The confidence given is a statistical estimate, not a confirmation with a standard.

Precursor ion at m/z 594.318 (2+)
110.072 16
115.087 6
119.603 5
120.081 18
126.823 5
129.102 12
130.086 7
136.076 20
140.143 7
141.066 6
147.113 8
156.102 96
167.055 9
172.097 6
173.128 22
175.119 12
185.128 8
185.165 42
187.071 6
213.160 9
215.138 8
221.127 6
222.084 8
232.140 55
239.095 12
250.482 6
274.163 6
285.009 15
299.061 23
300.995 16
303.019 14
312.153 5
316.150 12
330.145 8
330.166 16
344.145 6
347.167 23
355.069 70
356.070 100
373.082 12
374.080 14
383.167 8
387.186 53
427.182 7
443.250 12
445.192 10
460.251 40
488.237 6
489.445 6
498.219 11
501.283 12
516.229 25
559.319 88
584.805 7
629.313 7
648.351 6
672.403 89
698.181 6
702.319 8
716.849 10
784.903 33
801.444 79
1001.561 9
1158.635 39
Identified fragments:
| m/z | ion |
|---|---|
| 175.119 | y1 +R |
| 232.140 | y2 +G |
| 347.167 | y3 +D |
| 460.251 | y4 +I |
| 559.319 | y5 +V |
| 672.403 | y6 +I |
| 801.444 | y7 +E |
| 1001.561 | y8 +K(lac) |
| 501.283 | y8^2 |
| 187.071 | b2 +AD |
| 387.186 | b3 +K(lac) |
| 516.229 | b4 +E |
| 629.313 | b5 +I |
| 498.219 | b4-H2O |
| 488.237 | a4 |
| 427.182 | int. DK(lac)E-H2O |
| 443.250 | int. K(lac)EI |
| 445.192 | int. DK(lac)E |
Matches:
1) ADK(lac)EIVIDGR (probable)
Modifications: lactylation on K3 | Elemental formula: C50H86N14O19 | Calculated monoisotopic mass: 1186.6194 Da | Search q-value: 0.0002 | Measured neutral mass: 1186.621 Da

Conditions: Sample species: Frankliniella sp. BIOUG14947-G11. Recorded for this sample: material: whole insect; extract: anti-lactyllysine immunoaffinity enrichment. The protein sample was treated with trypsin for digestion. For these measurements the instrument was Q Exactive HF and fragmentation was done by HCD.